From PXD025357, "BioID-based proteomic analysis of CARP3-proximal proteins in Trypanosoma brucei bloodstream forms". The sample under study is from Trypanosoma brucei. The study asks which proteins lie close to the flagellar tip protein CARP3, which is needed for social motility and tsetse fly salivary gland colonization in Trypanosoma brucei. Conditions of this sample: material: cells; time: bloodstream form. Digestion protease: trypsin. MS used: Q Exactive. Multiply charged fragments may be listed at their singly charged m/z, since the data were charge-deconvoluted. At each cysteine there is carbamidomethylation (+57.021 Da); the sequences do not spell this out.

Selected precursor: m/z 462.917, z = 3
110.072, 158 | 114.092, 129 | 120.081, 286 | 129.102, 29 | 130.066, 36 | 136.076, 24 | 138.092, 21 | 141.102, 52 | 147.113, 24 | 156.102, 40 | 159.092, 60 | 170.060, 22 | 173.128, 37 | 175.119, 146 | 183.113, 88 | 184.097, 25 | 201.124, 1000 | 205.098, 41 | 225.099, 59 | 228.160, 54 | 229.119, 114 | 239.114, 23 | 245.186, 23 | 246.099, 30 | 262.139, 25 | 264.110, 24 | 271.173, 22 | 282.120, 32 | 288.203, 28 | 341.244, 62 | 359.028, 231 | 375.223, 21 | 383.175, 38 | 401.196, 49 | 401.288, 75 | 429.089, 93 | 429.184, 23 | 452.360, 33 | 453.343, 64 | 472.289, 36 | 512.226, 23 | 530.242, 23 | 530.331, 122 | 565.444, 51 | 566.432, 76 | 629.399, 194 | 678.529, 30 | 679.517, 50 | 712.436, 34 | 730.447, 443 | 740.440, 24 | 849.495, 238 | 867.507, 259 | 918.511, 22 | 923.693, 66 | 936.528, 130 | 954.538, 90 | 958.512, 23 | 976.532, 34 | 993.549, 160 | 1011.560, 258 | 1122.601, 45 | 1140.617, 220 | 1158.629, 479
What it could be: {"DLFGSHTVELLR": "99%"}
Mods: none; Chemical formula: C62H99N17O19; Theoretical neutral mass: 1385.7303 Da; Bonds covered: 10 of 11; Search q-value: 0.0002; Protein: Tryparedoxin, putative (Tb03.48K5.910, Q582M8); Protein positions: 10-21; Taxon: Trypanosoma brucei
Fragment assignments: 175.119 [y1 +R], 288.203 [y2 +L], 401.288 [y3 +L], 530.331 [y4 +E], 629.399 [y5 +V], 730.447 [y6 +T], 867.507 [y7 +H], 954.538 [y8 +S], 1011.560 [y9 +G], 1158.629 [y10 +F], 229.119 [b2 +DL], 712.436 [y6-H2O], 849.495 [y7-H2O], 936.528 [y8-H2O], 993.549 [y9-H2O], 1140.617 [y10-H2O], 201.124 [a2], 205.098 [int. FG], 225.099 [int. SH], 239.114 [int. HT], 264.110 [int. GSH-H2O], 282.120 [int. GSH], 110.072 [Imm-H], 120.081 [Imm-F]